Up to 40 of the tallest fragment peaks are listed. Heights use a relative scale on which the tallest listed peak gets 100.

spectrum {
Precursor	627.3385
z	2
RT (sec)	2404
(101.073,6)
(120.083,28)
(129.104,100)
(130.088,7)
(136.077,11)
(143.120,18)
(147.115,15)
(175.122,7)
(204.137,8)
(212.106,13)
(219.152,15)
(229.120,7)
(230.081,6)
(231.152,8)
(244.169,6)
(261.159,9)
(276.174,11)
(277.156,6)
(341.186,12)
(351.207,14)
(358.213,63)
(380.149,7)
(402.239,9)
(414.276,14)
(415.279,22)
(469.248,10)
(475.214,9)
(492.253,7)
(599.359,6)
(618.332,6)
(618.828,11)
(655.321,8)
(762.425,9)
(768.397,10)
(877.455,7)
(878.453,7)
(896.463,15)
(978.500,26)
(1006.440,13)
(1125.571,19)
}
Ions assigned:
101.073	imm(Q)
120.083	imm(F)
129.104	y1-H2O+
130.088	y1-NH3+
136.077	imm(Y)
147.115	y1+
212.106	int(PN)
261.159	y2+
276.174	b2+
277.156	int(YL)
341.186	y3-NH3+
358.213	y3+
380.149	int(TDY)
469.248	y4-NH3+
492.253	b4+
599.359	y5+
618.332	precursor-H2O++
618.828	precursor-NH3++
655.321	b5+
762.425	y6+
768.397	b6+
877.455	y7+
878.453	b7-H2O+
896.463	b7+
978.500	y8+
1125.571	y9+
Match: KFTDYLQPNK, 0.99
Modified residues: none
Formula: C58H88N14O17
Theoretical neutral mass: 1252.6452 Da
Mass error: +13.8 ppm
Explained intensity: 73%
Cleavages seen: 9 of 9
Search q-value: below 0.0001

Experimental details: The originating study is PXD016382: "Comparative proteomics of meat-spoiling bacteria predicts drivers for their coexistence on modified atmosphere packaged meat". Experimental condition: material: bacterial cells; medium: meat simulation medium; time: exponential growth phase. Proteolysis was carried out with trypsin. Which instrument and fragmentation? Q Exactive HF-X and HCD.